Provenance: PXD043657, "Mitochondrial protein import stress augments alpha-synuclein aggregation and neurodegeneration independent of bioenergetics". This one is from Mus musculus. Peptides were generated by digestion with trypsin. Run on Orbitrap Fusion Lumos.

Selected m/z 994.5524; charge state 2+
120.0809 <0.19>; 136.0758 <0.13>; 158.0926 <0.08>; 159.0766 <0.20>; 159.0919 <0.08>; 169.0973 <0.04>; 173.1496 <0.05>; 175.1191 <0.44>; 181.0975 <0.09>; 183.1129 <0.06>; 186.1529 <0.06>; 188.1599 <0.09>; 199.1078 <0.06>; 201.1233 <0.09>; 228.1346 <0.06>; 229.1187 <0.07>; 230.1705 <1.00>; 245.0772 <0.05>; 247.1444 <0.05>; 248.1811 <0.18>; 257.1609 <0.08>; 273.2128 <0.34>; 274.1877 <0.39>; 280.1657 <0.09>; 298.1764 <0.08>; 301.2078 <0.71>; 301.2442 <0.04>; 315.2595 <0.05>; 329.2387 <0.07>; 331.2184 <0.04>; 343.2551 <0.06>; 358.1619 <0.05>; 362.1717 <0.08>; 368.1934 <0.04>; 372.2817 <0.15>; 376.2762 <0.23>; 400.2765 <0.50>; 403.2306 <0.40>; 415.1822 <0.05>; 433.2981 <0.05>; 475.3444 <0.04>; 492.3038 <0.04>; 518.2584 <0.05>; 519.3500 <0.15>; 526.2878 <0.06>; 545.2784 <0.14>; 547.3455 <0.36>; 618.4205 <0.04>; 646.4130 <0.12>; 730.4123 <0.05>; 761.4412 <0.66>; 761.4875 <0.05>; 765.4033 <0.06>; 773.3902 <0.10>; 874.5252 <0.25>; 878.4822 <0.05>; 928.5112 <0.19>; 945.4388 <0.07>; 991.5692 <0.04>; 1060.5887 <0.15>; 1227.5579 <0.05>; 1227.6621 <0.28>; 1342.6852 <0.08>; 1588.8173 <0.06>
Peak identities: 175.1191 = y_1 +R, 274.1877 = y_2 +V, 403.2306 = y_3 +E, 518.2584 = y_4 +D, 730.4123 = y_6 +VI, 928.5112 = y_8 +PT, 1227.6621 = y_10 +LE[Carbamidomethyl], 1342.6852 = y_11 +D, 1588.8173 = y_13 +FV, 301.2078 = b_1 +[TMT6plex]-A, 400.2765 = b_2 +V, 547.3455 = b_3 +F, 646.4130 = b_4 +V, 761.4412 = b_5 +D, 874.5252 = b_6 +L, 1060.5887 = b_7 +E[Carbamidomethyl], 158.0926 = y_1-NH3, 257.1609 = y_2-NH3, 273.2128 = a_1, 372.2817 = a_2, 519.3500 = a_3, 618.4205 = a_4, 181.0975 = internal PT-H2O, 183.1129 = internal TV-H2O, 199.1078 = internal PT, 201.1233 = internal TV, 229.1187 = internal DL, 245.0772 = internal DE, 247.1444 = internal VF, 280.1657 = internal PTV-H2O, 298.1764 = internal PTV, 358.1619 = internal IDE, 362.1717 = internal FVD, 415.1822 = internal DLE[Carbamidomethyl], 526.2878 = internal PTVID, 120.0809 = immonium F, 230.1705 = cleaved tag
Suggested sequence: [TMT6plex]-AVFVDLE[Carbamidomethyl]PTVIDEVR (90%)
Matched intensity: 78%
Bond coverage: 12 of 14